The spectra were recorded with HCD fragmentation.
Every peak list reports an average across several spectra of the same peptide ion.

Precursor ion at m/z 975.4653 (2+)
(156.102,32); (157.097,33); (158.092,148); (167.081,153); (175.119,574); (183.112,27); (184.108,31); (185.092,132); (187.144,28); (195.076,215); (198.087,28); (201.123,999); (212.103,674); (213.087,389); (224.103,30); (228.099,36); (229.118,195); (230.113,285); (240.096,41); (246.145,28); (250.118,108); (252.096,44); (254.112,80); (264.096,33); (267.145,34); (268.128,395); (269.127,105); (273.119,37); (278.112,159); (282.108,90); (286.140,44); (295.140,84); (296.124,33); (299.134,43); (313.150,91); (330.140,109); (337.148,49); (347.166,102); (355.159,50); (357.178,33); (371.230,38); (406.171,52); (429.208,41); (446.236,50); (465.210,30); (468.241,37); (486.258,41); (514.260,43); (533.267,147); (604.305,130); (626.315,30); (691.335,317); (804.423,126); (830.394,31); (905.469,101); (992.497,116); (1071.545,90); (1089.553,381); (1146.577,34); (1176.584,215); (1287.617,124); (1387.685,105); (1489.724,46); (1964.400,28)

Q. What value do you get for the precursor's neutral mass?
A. With 1.00728 as the proton mass, (m/z − 1.00728) × 2 = 1948.916 Da.

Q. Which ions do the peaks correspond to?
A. y1 175.119; y3 347.166; y4 446.236; y5 533.267; y6 604.305; y7 691.335; y8 804.423; y9 905.469; y10 992.497; y11 1089.553; y12 1176.584; b2 229.118; b3 357.178; y1-NH3 158.092; y2-NH3 273.119; y3-NH3 330.140; y4-NH3 429.208; y11-H2O 1071.545; y13-NH3 1287.617; y14-H2O 1387.685; a2 201.123; int(VG) 157.097; int(SP-H2O) 167.081; int(SP) 185.092; int(TQ-H2O) 212.103; int(TQ) 230.113; int(PST-H2O) 268.128; int(PST) 286.140; int(QSP-H2O) 295.140; int(QSP) 313.150; int(PSTLS) 486.258; int(PST-H2O) M+1 269.127

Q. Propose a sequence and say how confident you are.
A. DIQM[Carbamidomethyl]TQSPSTLSASVGDR, probability 99%

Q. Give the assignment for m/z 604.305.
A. At m/z 604.305 the ion is y6, which denotes the last 6 residues (ASVGDR), charge 1+.